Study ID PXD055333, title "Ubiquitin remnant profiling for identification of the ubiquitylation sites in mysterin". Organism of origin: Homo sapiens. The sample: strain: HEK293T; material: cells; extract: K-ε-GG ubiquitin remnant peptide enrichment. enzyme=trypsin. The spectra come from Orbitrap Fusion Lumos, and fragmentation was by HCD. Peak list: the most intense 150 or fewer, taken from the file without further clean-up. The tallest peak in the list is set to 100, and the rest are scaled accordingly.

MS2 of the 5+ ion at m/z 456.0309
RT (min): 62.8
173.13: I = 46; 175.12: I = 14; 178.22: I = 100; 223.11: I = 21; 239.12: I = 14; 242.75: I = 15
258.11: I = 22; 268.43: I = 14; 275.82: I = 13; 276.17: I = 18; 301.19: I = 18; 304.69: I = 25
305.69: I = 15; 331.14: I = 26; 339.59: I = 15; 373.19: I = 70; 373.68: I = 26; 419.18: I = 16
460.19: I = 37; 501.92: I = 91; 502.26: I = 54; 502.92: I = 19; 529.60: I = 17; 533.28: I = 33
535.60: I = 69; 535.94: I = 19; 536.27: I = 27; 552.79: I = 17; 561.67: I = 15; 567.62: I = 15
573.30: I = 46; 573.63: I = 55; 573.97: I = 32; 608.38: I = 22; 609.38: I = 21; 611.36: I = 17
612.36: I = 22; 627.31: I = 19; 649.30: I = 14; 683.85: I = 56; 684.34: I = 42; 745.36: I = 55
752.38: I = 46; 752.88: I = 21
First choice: MAQEVLTHLK(+114.04)EHPDAWTR (99%)
PTMs: a diglycine remnant of ubiquitin on K10; Calculated mass: 2275.1168 Da; Precursor error: +0.6 ppm; Share of listed intensity explained: 59%; Cleavages seen: 11 of 17; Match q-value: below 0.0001; Protein's organism: Homo sapiens; Observed mass: 2275.118 Da
Marked peaks: 175.12 (y1), 239.12 (int. TH), 258.11 (int. QE), 276.17 (y2), 331.14 (b3), 373.19 (y6++), 373.68 (y6++ iso1), 460.19 (b4), 501.92 (y11+++), 502.26 (y11+++ iso1), 533.28 (y4), 535.60 (y12+++), 535.94 (y12+++ iso1), 536.27 (y12+++ iso2), 573.30 (y13+++), 627.31 (y9++), 683.85 (y10++), 684.34 (y10++ iso1), 745.36 (y6), 752.38 (y11++), 752.88 (y11++ iso1)